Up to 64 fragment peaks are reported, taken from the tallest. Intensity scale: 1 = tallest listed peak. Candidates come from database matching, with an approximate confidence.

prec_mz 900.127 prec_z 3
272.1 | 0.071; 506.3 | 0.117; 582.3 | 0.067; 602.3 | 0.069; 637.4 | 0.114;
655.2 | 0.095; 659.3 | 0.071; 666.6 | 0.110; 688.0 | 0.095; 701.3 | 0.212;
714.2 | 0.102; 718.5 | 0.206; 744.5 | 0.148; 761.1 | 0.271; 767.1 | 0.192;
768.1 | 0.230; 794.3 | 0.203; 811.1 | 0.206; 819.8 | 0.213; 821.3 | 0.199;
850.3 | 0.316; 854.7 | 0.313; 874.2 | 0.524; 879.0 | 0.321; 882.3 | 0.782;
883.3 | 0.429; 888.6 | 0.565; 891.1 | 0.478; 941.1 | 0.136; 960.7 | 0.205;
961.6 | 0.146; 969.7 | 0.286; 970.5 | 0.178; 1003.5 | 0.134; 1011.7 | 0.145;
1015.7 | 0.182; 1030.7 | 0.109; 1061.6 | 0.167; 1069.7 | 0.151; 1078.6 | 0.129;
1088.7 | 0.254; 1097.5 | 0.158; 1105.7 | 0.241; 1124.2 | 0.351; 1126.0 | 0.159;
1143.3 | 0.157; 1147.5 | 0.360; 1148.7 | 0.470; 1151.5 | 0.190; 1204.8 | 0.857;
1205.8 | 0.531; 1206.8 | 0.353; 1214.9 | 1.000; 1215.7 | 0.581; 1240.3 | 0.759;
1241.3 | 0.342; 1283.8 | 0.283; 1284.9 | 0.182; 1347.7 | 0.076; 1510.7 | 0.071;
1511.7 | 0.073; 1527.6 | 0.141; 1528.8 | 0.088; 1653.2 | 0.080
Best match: (fo)-NKPGVYTKVC(cam)NYVSWIKQTIASN
Assignment confidence: 65%
Close rivals: NKPGVYT(fo)KVC(cam)NYVSWIKQTIASN - 10%; NKPGVYTK(fo)VC(cam)NYVSWIKQTIASN - 5%
The peaks do not settle the modification site.
Source protein: Serine protease 1 (PRSS1, P00760)
Position in protein: 224-246
Neutral mass: 2697.359 Da
Fragment ions (first sequence):
272.1 | 0.071 (?); 506.3 | 0.117 (?); 582.3 | 0.067 (?); 602.3 | 0.069 (?); 637.4 | 0.114 (?);
655.2 | 0.095 (?); 659.3 | 0.071 (a6); 666.6 | 0.110 (?); 688.0 | 0.095 (?); 701.3 | 0.212 (?);
714.2 | 0.102 (?); 718.5 | 0.206 (?); 744.5 | 0.148 (?); 761.1 | 0.271 (y7); 767.1 | 0.192 (b13-H2O++);
768.1 | 0.230 (?); 794.3 | 0.203 (?); 811.1 | 0.206 (?); 819.8 | 0.213 (b14++); 821.3 | 0.199 (?);
850.3 | 0.316 (?); 854.7 | 0.313 (?); 874.2 | 0.524 (y8); 879.0 | 0.321 (?); 882.3 | 0.782 (?);
883.3 | 0.429 (?); 888.6 | 0.565 (?); 891.1 | 0.478 (?); 941.1 | 0.136 (?); 960.7 | 0.205 (?);
961.6 | 0.146 (?); 969.7 | 0.286 (b16++); 970.5 | 0.178 (?); 1003.5 | 0.134 (?); 1011.7 | 0.145 (?);
1015.7 | 0.182 (?); 1030.7 | 0.109 (?); 1061.6 | 0.167 (?); 1069.7 | 0.151 (?); 1078.6 | 0.129 (?);
1088.7 | 0.254 (?); 1097.5 | 0.158 (b18++); 1105.7 | 0.241 (?); 1124.2 | 0.351 (?); 1126.0 | 0.159 (?);
1143.3 | 0.157 (?); 1147.5 | 0.360 (y10); 1148.7 | 0.470 (?); 1151.5 | 0.190 (?); 1204.8 | 0.857 (b20++);
1205.8 | 0.531 (?); 1206.8 | 0.353 (?); 1214.9 | 1.000 (y21++); 1215.7 | 0.581 (?); 1240.3 | 0.759 (b21++);
1241.3 | 0.342 (?); 1283.8 | 0.283 (b22++); 1284.9 | 0.182 (?); 1347.7 | 0.076 (?); 1510.7 | 0.071 (?);
1511.7 | 0.073 (?); 1527.6 | 0.141 (?); 1528.8 | 0.088 (?); 1653.2 | 0.080 (?)

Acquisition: Organism(s): Arabidopsis thaliana. The sample was digested using trypsin. Recorded on LTQ Orbitrap Velos. Fragment masses are of low resolution, good to about 0.5 m/z.